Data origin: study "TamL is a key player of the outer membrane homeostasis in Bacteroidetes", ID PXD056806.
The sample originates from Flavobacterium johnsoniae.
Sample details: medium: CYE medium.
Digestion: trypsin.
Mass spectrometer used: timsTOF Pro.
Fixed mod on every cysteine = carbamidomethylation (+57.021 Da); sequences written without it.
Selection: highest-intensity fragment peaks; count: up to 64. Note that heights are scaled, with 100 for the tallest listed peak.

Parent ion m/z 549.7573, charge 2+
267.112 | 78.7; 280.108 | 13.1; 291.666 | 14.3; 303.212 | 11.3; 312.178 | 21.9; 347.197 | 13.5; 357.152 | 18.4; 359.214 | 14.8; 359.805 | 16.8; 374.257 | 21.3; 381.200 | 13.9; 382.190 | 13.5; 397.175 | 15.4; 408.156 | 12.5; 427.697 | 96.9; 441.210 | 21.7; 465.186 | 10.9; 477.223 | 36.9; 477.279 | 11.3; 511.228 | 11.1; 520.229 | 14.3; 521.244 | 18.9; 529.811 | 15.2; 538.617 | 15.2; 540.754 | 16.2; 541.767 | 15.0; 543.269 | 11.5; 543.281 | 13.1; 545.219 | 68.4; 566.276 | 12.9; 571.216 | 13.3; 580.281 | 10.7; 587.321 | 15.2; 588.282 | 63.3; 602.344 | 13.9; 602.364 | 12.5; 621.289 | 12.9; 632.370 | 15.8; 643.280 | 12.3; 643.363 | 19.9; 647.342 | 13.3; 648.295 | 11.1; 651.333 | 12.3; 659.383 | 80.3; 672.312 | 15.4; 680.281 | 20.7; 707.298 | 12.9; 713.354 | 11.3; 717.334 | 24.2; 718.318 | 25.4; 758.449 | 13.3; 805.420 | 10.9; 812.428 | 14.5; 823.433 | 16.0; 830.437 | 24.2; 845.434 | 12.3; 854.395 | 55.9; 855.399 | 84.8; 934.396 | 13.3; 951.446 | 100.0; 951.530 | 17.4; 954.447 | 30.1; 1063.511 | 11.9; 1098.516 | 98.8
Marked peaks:
- b3, 382.190
- y6(2+), 427.697
- y3, 441.210
- b4, 511.228
- precursor-H2O(2+), 540.754
- HEFM internal, 545.219
- y4, 588.282
- y5, 717.334
- y6, 854.395
- b7-H2O, 934.396
- y7, 951.446
- precursor, 1098.516
Suggested sequence: FPHEFMYK, very high, 98%
Calculated mass: 1097.5004 Da
Mass error: -0.4 ppm
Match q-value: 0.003
Neutral mass: 1097.500 Da
Termini: one end was not made by the enzyme